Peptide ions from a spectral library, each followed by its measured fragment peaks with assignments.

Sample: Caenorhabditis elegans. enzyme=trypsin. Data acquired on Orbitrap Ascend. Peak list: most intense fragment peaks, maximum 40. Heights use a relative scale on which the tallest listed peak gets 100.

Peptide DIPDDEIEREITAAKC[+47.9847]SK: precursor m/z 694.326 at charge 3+
120.563 3
120.569 10
120.576 4
120.581 4
129.102 6 y1-H2O
147.113 6 y1
201.123 51 a2
209.128 4
213.087 5 int PD
229.118 9 b2
234.145 7 y2
282.108 4
385.138 8 y3
492.717 11
513.232 5 y4
535.261 4
549.259 6
584.272 9 y5
590.777 3
599.784 6
612.283 5
618.291 100 y16+++
630.348 8
655.308 11 y6
750.377 5
756.354 14 y7
759.400 7
763.379 4 y13++
820.894 12 y14++
878.407 13 y15++
917.930 3 y16-H2O++
926.933 91 y16++
928.475 3
984.431 5
1097.511 6
1106.549 6
1198.557 3
1269.592 4
1340.633 4
1468.721 5
Estimated confidence: 0.90

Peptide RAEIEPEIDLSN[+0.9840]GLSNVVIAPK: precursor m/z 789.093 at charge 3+
117.058 4
147.113 4 y1
201.123 7 int LS
227.103 7 int EP
229.118 10 int ID
244.166 22 y2
315.203 27 y3
357.188 3 b3
373.172 3 int LSN[+0.9840]G
428.287 9 y4
455.214 22 int PEID
469.751 5 b8++
470.276 7 b4
527.265 11 b9++
527.355 8 y5
583.807 5 b10++
599.315 60 b5
600.837 7
627.323 10 b11++
740.467 7 y7
783.089 6 precursor-H2O+++
798.433 3
825.410 51 b7
827.499 32 y8
919.961 8 b17++
938.495 21 b8
940.589 11 y9
956.507 3
962.031 3
969.495 4 b18++
997.606 7 y10
1053.521 100 b9
1112.632 43 y11
1166.607 23 b10
1181.654 7 y12-H2O
1199.664 54 y12
1253.638 8 b11
1312.748 4 y13
1425.687 5 b13
1427.781 6 y14
Estimated confidence: 0.99

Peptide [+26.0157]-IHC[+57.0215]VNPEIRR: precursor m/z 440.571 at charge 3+
110.071 6 immonium H
112.112 5 a1
120.081 6
120.569 4
120.574 3
136.087 6
143.481 3
175.119 11 y1
222.656 8 y3++
232.111 9
233.165 6
234.124 32
249.171 26 a2
254.639 3
261.159 3
277.166 9 b2
310.663 3
335.703 8 y5++
361.192 3
374.149 3 int C[+57.0215]VN
392.726 3 y6++
394.206 4 y9+++
394.539 5 y9+++ isotope
402.877 34
420.221 3
437.196 3 b3
442.259 10 y7++
444.304 3 y3
476.769 3
507.234 5
513.763 6 y8-NH3++
522.275 100 y8++
556.321 6 y4-NH3
590.803 13 y9++
620.318 10
650.308 2 b5
653.373 6 y5-NH3
670.400 4 y5
767.412 5 y6-NH3
869.430 2
Estimated confidence: 0.90